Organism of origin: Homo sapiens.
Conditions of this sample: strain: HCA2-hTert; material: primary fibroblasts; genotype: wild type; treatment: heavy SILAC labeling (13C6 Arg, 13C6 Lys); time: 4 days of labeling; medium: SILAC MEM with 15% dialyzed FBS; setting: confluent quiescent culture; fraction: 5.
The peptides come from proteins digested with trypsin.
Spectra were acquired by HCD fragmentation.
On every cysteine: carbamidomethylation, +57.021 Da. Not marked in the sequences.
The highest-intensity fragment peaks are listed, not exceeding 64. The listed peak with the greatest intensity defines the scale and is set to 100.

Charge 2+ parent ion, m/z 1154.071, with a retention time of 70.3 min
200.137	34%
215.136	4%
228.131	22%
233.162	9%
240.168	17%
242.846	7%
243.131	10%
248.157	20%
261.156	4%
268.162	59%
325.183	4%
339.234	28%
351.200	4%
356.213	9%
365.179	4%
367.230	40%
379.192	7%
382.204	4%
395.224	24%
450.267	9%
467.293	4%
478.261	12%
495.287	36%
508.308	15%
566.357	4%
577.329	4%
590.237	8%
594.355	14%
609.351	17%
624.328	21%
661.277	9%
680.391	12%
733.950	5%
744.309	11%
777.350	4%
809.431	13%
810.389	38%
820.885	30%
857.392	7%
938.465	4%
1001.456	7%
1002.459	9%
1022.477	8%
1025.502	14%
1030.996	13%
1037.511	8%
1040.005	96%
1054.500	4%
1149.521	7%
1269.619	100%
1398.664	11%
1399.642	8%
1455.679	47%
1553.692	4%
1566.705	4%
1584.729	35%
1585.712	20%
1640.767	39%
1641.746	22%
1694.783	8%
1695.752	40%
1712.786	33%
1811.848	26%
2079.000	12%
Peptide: NLPGLVQEGEPFSEEATLFTK selected as M+1
Confidence: high
Formula: C104H160N24O35; Calculated monoisotopic mass: 2305.1478 Da; Cleavages seen: 17 of 20; Protein match: Staphylococcal nuclease domain-containing protein 1 (SND1, Q7KZF4); Residues: 566-586; Taxon: Homo sapiens; Order not fixed by the main ion series: N1-L2, P11-F12, T20-K21
Annotated peaks:
- a2, 200.137
- int. TL, 215.136
- b2, 228.131
- int. LF-CO, 233.162
- y2, 248.157
- int. LF, 261.156
- int. LPG, 268.162
- b3, 325.183
- b4-NH3, 365.179
- int. PGLV, 367.230
- b4, 382.204
- y3, 395.224
- a5, 467.293
- b5-NH3, 478.261
- b5, 495.287
- y4, 508.308
- a6, 566.357
- b6-NH3, 577.329
- int. PFSEE, 590.237
- b6, 594.355
- y5, 609.351
- int. PGLVQE, 624.328
- int. PFSEEA, 661.277
- y6, 680.391
- y7, 809.431
- y8, 938.465
- y9, 1025.502
- y19-H2O²⁺, 1030.996
- b10, 1037.511
- y19²⁺, 1040.005
- y11, 1269.619
- y12, 1398.664
- y13, 1455.679
- y14-H2O, 1566.705
- y14, 1584.729
- y15-H2O, 1694.783
- y15-NH3, 1695.752
- y15, 1712.786
- y16, 1811.848
- y19, 2079.000